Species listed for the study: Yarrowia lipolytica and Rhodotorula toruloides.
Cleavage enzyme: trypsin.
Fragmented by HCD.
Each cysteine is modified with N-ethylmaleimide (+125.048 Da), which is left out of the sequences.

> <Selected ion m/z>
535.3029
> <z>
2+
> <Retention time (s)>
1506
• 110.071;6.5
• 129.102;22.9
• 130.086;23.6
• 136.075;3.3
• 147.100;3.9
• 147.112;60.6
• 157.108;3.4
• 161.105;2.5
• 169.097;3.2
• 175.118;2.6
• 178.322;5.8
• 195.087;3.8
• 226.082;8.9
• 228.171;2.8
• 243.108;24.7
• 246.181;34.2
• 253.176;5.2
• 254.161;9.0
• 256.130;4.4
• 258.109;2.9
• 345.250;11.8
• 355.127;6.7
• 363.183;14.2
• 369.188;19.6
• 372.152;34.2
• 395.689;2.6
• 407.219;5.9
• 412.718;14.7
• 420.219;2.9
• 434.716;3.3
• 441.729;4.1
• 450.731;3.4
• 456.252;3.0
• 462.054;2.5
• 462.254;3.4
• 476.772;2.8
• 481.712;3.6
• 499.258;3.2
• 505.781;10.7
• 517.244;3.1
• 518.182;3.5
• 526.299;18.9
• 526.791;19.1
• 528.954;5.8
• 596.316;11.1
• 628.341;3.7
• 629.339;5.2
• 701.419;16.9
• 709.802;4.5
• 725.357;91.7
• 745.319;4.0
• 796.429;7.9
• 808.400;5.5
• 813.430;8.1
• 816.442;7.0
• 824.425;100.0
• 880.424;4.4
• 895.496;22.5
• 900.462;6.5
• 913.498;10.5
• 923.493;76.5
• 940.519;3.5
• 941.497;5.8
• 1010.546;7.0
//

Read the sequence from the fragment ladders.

The precursor ion at m/z 535.3029 carries charge 2+, so its neutral mass is 1068.591 Da.

Reading the y ions from the C-terminus, with water plus a proton (19.018) as the start:
y1 147.112: +128.094 = K
y2 246.181: +99.069 = V
y3 345.250: +99.069 = V
y 701.419: +356.169 = perhaps C(+125.05) + K (order unknown)
y 816.442: +115.023 = D
y 913.498: +97.056 = P
Delta mass, final y ion to intact peptide (MH+): 156.10 = R

b ladder, starting at 1.007 for a proton, read from the N-terminus:
b2 254.161: +253.154 = perhaps P + R (order unknown)
b3 369.188: +115.027 = D
b 596.316: +227.128 = perhaps A + R, or L/I + N, or Q + V (order unknown)
b 725.357: +129.041 = E
b 824.425: +99.068 = V
b 923.493: +99.068 = V
The whole peptide (MH+ - H2O) lies 128.09 above the last b ion, matching K

Result: RPD[227.128]EVVK, incomplete where a mass is shown.

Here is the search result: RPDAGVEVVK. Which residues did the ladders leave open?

227.128 Da is AGV, whose residues add up to 227.127.
Total: 1068.593 Da calculated, 1068.591 Da from the precursor.

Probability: 0.99
Matched peaks: [(129.10, "y1-18"), (130.09, "y1-17"), (147.11, "y1"), (228.17, "y2-18"), (246.18, "y2"), (254.16, "b2"), (345.25, "y3"), (363.18, "b7(2+)"), (369.19, "b3"), (412.72, "b8(2+)"), (462.25, "b9(2+)"), (526.30, "parent-18(2+)"), (526.79, "parent-17(2+)"), (596.32, "b6"), (701.42, "y7"), (725.36, "b7"), (796.43, "a8"), (816.44, "y8"), (824.43, "b8"), (895.50, "y9-18"), (913.50, "y9"), (923.49, "b9")]